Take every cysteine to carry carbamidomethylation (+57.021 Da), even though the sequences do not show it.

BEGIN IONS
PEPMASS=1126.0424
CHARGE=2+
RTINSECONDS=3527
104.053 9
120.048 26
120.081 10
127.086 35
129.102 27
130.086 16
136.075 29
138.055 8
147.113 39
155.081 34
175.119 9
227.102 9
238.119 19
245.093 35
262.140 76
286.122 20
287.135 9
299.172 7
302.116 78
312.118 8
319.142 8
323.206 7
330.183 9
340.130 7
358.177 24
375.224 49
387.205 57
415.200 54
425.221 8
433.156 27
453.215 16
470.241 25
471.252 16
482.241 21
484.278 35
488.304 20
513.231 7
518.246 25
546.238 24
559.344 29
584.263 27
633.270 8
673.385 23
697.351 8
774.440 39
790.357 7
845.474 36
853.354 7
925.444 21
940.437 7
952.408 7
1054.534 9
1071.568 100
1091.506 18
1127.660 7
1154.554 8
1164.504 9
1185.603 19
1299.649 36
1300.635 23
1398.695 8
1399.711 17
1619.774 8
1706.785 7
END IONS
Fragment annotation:
147.113: y1
262.140: y2
375.224: y3
488.304: y4
559.344: y5
673.385: y6
774.440: y7
845.474: y8
1071.568: y10
1185.603: y11
1299.649: y12
155.081: b2
302.116: b3
415.200: b4
546.238: b5
633.270: b6
853.354: b8
129.102: y1-H2O
130.086: y1-NH3
1054.534: y10-NH3
238.119: b3-CH4SO
482.241: b5-CH4SO
127.086: a2
387.205: a4
518.246: a5
227.102: internal PE
245.093: internal PM[Oxidation]
287.135: internal ATN
299.172: internal NAL
358.177: internal PM[Oxidation]I
513.231: internal PEATN
584.263: internal PEATNA
104.053: immonium M
136.075: immonium Y
Rank 1: GPM[Oxidation]IMSGYVNNPEATNALIDK
Estimated confidence: confident
Mods: oxidation on M3; Chemical formula: C96H155N25O33S2; Precursor error: +1.9 ppm; Measured neutral mass: 2250.070 Da; Order taken from the database: G1-P2, G7-Y8, P12-E13

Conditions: Proteins were cut into peptides with trypsin. The fragmentation method was HCD, and the measurements were made on Q Exactive.